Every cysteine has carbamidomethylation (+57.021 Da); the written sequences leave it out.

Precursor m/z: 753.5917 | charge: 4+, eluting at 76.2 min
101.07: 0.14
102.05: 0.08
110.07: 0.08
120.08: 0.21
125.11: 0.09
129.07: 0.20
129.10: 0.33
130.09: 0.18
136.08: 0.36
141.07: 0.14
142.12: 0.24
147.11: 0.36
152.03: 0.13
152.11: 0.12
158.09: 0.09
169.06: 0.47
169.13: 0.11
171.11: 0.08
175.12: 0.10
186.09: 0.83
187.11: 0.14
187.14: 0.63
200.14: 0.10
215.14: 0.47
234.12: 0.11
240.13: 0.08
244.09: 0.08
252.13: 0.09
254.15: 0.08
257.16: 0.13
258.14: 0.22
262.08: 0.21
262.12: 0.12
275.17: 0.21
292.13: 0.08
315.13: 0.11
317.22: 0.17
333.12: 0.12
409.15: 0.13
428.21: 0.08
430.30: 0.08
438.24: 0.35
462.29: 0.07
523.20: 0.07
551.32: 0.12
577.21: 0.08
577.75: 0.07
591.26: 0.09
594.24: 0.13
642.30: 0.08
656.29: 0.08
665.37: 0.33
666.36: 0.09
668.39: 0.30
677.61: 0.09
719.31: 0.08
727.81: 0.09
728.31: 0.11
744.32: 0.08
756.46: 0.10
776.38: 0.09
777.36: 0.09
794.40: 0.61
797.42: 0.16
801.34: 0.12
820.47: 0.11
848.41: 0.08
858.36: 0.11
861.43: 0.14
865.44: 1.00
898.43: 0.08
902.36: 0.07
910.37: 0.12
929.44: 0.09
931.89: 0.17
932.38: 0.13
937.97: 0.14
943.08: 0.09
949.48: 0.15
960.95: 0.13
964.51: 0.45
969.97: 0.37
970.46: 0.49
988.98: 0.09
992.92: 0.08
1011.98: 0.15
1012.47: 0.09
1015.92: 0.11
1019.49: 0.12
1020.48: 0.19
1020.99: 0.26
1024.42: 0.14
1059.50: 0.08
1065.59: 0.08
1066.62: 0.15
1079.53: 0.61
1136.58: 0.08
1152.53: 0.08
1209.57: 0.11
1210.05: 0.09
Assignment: GQM(ox)NFNADSSQHKDENIDVAENLYQK (near certain, 99%)
Elemental formula: C125H191N37O48S | Calculated monoisotopic mass: 3010.3363 Da | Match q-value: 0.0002 | Source protein: Glycoprotein-N-acetylgalactosamine 3-beta-galactosyltransferase 1 (C1galt1, Q9JJ06) | Location: 61-86 | Residues the ladder does not order: G1-Q2, N4-F5, A7-D8, S9-N16
What each peak is: 101.07 is imm Q, 102.05 is imm E, 110.07 is imm H, 120.08 is imm F, 129.10 is y1-H2O, 130.09 is y1-NH3, 136.08 is imm Y, 147.11 is y1, 158.09 is a2, 169.06 is b2-NH3, 171.11 is internal VA, 186.09 is b2, 244.09 is internal EN, 257.16 is y2-H2O, 258.14 is y2-NH3, 262.08 is internal M(ox)N, 262.12 is internal NF, 275.17 is y2, 292.13 is internal YQ, 333.12 is b3, 409.15 is internal M(ox)NF, 428.21 is internal AENL, 438.24 is y3, 551.32 is y4, 577.21 is b5-NH3, 594.24 is b5, 665.37 is y5, 794.40 is y6, 848.41 is y7-NH3, 865.44 is y7, 910.37 is b16++, 964.51 is y8, 1015.92 is b18-NH3++, 1024.42 is b18++, 1059.50 is y18++, 1079.53 is y9, 1152.53 is y20++, 1209.57 is y21++

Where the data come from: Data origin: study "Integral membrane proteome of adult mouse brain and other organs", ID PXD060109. The sample was obtained from Mus musculus. Sample details: genotype: wild type; material: intestine; extract: integral membrane fraction (carbonate-extracted); time: adult. The proteins were cleaved with trypsin.